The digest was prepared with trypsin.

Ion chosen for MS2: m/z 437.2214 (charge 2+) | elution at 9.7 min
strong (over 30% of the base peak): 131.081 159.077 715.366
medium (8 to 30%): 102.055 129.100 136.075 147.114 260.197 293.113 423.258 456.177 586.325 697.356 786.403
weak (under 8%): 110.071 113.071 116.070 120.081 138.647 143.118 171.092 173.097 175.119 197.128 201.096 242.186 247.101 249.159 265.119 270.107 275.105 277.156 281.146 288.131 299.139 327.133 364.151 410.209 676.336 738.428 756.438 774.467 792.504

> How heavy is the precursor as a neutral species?
Evaluating 2 × (m/z − 1.00728) gives 872.428 Da.

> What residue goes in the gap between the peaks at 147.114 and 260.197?
The observed gap, 113.083, agrees with the residue mass of leucine or isoleucine (L/I), 113.084.

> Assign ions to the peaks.
147.11 → y1 +K
260.20 → y2 +L
423.26 → y3 +Y
586.33 → y4 +Y
715.37 → y5 +E
786.40 → y6 +A
159.08 → b2 +SA
242.19 → y2-18
697.36 → y5-18
270.11 → b3-18
131.08 → a2
249.16 → internal YL-28
265.12 → internal EY-28
275.11 → internal EY-18
277.16 → internal YL
293.11 → internal EY
299.14 → internal YY-28
327.13 → internal YY
364.15 → internal AEY
456.18 → internal EYY
102.06 → imm E
136.08 → imm Y

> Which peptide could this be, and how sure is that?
{"SAEYYLK": "high"}

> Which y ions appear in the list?
y1, y2, y3, y4, y5 and y6.

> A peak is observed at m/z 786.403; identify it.
The peak at m/z 786.403 is y6: the last 6 residues (AEYYLK), charge 1+.

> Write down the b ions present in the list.
b2.